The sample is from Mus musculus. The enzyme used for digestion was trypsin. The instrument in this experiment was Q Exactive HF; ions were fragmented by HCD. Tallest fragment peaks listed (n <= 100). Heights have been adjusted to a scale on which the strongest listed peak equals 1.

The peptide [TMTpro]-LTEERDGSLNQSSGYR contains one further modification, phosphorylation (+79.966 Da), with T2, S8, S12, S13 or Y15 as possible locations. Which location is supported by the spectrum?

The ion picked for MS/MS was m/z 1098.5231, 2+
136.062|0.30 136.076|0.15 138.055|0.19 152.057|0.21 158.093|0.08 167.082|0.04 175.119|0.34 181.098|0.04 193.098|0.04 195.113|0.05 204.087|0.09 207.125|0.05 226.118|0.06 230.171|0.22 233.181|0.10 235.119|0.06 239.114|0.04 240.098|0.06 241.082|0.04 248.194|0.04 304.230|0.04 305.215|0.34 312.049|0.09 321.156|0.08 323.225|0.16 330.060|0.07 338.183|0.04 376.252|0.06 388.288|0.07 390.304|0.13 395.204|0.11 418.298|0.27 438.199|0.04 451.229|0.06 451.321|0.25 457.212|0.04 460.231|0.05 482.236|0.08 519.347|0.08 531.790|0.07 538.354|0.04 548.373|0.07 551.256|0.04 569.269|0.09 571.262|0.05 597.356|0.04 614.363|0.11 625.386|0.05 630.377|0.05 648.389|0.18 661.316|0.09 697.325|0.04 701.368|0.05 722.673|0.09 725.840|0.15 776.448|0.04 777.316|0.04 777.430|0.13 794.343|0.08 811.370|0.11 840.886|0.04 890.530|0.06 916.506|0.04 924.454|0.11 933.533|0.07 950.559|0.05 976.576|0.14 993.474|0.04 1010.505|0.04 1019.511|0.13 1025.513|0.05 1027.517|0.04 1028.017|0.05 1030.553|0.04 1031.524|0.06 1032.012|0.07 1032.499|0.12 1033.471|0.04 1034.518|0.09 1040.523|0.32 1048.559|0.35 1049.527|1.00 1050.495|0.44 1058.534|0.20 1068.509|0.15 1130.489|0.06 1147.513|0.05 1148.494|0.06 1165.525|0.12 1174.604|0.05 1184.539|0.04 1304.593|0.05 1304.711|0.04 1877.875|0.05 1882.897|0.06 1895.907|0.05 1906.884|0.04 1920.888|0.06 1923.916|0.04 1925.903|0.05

The site is S8, and the peptide is written [TMTpro]-LTEERDGS[Phospho]LNQSSGYR. ion(s): y5 at 569.269, y7 at 811.370 and y8 at 924.454 | fits: S8 | does not fit: S12. Fits S8, not S13: y5 at 569.269, y7 at 811.370 and y8 at 924.454. Ion evidence (b3 at 648.389, b4 at 777.430 and b6 at 1048.559) fits S8, not T2.

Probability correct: 0.99
Peak identities: {"imm Y": 136.076, "y1-NH3": 158.093, "y1": 175.119, "tag ion": 305.215, "y2-NH3": 321.156, "y2": 338.183, "a1": 390.304, "y3": 395.204, "b1": 418.298, "y4": 482.236, "b2": 519.347, "y5-H2O": 551.256, "y5": 569.269, "b3-H2O": 630.377, "b3": 648.389, "y12-H3PO4²⁺": 661.316, "y6": 697.325, "b10-H3PO4²⁺": 701.368, "y13-H3PO4²⁺": 725.840, "b4": 777.430, "y7-NH3": 794.343, "y7": 811.370, "y15-H3PO4²⁺": 840.886, "b5-NH3": 916.506, "y8": 924.454, "b5": 933.533, "y9-H3PO4": 993.474, "b6-H2O": 1030.553, "b6": 1048.559, "parent-H3PO4²⁺": 1049.527, "y10-H3PO4": 1050.495, "y11-H3PO4": 1165.525, "b8-H3PO4": 1174.604}